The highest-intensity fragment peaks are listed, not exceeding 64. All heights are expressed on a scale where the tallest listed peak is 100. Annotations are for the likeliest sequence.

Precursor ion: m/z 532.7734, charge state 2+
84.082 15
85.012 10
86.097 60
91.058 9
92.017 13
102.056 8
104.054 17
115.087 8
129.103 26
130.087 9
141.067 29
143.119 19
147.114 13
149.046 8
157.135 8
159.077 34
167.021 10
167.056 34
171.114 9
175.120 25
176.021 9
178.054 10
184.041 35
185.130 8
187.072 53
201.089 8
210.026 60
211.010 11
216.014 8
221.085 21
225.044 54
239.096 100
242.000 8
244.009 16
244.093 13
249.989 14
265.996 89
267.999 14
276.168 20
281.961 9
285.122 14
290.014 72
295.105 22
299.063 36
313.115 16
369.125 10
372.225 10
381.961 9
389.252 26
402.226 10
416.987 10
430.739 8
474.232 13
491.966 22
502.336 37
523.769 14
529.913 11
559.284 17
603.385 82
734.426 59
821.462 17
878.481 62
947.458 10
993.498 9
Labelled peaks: 175.120 = y1 | 276.168 = y2 | 389.252 = y3 | 502.336 = y4 | 603.385 = y5 | 734.426 = y6 | 821.462 = y7 | 878.481 = y8 | 993.498 = y9 | 187.072 = b2 | 244.093 = b3 | 372.225 = y3-NH3 | 402.226 = y7-H2O++ | 430.739 = y8-H2O++ | 313.115 = b4-H2O | 159.077 = a2 | 523.769 = parent-H2O++ | 86.097 = imm. L/I | 104.054 = imm. M
Top candidate: ADGSMTLLTR - 0.99
Mass error: -0.9 ppm; Intensity explained: 38%; Bond coverage: 9 of 9; Order taken from the database: none

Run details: The proteins were cleaved with trypsin. The data come from Q Exactive.